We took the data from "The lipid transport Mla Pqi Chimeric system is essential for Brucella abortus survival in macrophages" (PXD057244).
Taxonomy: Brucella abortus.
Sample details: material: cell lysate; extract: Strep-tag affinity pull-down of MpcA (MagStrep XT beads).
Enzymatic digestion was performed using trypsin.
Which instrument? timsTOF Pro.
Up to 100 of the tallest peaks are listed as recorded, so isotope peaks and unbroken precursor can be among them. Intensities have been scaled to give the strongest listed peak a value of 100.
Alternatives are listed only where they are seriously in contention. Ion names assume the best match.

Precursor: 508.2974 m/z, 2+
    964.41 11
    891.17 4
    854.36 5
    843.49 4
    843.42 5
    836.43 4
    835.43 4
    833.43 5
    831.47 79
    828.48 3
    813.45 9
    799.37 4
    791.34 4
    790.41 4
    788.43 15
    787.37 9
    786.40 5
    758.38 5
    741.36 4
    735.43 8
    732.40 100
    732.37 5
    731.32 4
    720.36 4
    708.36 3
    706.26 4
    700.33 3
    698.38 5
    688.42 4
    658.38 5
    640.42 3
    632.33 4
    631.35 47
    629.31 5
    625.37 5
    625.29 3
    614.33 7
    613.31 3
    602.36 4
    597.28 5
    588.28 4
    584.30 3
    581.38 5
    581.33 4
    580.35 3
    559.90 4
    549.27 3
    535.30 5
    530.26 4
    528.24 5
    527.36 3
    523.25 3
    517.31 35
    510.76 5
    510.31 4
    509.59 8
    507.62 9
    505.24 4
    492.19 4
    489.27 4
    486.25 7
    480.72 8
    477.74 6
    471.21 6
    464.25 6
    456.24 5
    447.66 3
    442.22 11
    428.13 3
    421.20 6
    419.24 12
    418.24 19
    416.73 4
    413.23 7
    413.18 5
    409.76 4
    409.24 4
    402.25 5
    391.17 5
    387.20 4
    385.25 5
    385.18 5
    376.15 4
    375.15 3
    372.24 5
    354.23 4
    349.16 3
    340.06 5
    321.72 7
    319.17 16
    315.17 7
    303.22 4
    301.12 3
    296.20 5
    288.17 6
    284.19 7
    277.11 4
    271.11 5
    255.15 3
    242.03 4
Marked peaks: 284.19: b3 | 315.17: int. VTN | 319.17: y3 | 418.24: y4 | 517.31: y5 | 580.35: b6-H2O | 581.33: b6-NH3 | 614.33: y6-NH3 | 631.35: y6 | 732.40: y7 | 813.45: y8-H2O | 831.47: y8
Best candidate: AIVTNVVSGR
Posterior probability: 99%
Other candidates: nothing close
Precursor mass error: -1.9 ppm
Explained intensity: 44%